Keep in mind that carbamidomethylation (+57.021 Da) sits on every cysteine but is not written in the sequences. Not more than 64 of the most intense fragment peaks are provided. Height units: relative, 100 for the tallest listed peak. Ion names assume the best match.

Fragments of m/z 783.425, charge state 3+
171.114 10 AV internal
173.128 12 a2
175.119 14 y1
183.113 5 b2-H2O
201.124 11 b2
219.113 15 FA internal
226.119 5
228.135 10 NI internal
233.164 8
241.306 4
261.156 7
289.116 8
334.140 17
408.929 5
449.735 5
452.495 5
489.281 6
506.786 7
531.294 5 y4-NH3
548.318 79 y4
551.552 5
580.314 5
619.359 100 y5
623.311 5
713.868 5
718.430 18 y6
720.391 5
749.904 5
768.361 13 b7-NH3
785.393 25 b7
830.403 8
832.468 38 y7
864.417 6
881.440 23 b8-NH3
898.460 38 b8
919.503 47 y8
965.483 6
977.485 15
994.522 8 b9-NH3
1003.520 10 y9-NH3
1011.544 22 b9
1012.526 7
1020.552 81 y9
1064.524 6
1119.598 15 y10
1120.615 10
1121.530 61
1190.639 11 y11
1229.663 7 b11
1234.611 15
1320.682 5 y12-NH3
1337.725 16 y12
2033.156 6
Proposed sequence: ISENNINLIFAVTSNVAPLYR (very strong, 99%)
Formula: C106H170N28O32 | Calculated monoisotopic mass: 2347.2536 Da | Explained intensity: 72% | Cleavages seen: 13 of 20 | Order not fixed by the main ion series: I1-S2, E3-N7, P18-Y20

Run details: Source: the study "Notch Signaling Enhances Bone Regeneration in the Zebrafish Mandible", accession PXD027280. The sample was prepared from Danio rerio. Conditions of this sample: material: regenerating mandible tissue. The peptides result from digestion with trypsin. Measurements were performed with Q Exactive HF as the instrument. Charge deconvolution was applied to those fragments whose charge was readable.